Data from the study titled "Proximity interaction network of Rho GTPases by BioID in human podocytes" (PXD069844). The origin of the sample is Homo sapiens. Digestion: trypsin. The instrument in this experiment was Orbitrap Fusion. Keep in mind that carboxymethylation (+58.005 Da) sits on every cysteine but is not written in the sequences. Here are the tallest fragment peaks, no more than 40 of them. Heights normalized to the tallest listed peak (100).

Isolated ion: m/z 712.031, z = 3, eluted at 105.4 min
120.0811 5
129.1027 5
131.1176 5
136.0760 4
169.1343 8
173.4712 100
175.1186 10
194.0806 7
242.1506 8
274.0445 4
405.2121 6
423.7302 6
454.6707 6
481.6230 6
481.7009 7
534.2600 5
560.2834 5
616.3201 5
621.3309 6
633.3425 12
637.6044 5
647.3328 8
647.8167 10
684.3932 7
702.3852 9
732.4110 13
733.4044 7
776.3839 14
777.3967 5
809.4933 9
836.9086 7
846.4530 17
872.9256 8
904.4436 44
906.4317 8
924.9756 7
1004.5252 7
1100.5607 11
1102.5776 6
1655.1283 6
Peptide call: STPPPNNLVNPVQELETER
Probability correct: 90%
Elemental formula: C91H148N26O33; Explained intensity: 27%; Bond coverage: 8 of 18; Source protein: EH domain-binding protein 1 (EHBP1, Q8NDI1); Protein's organism: Homo sapiens; Neutral mass: 2133.071 Da; Order not fixed by the main ion series: S1-P3, P4-N10, P11-V12, T17-E18
Interpreted peaks: 175.1186 [y1] | 405.2121 [y3] | 534.2600 [y4] | 633.3425 [internal PPPNNL] | 647.3328 [y5] | 776.3839 [y6] | 904.4436 [y7] | 924.9756 [y16(2+)] | 1100.5607 [y9]